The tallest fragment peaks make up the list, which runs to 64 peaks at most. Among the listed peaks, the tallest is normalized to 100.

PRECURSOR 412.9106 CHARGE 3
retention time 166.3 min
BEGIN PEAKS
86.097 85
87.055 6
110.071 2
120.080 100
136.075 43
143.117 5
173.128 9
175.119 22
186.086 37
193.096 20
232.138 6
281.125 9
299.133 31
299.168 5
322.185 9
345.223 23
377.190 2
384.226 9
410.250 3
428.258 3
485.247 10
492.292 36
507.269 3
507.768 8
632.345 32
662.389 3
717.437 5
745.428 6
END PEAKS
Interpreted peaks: y1 (175.119); y2 (232.138); y3 (345.223); y4 (492.292); y6 (662.389); b4 (428.258); b6 (632.345); b7 (745.428); b4-H2O (410.250); a7 (717.437); imm L/I (86.097); imm F (120.080)
Candidate: RAVTFGLFLGR
Certainty: 99%
PTMs: none
Share of listed intensity explained: 61%
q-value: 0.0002
Neutral mass: 1235.710 Da
Stretches of unproven order: R1-T4

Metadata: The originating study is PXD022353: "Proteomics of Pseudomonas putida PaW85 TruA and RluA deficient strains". Source species: Pseudomonas putida KT2440. The sample: strain: PaW85 (KT2440 isogenic); material: whole cells; genotype: wild type; medium: M9 glucose + casamino acids; time: mid-log phase. The protease used was trypsin. Measurements were performed with LTQ Orbitrap XL as the instrument.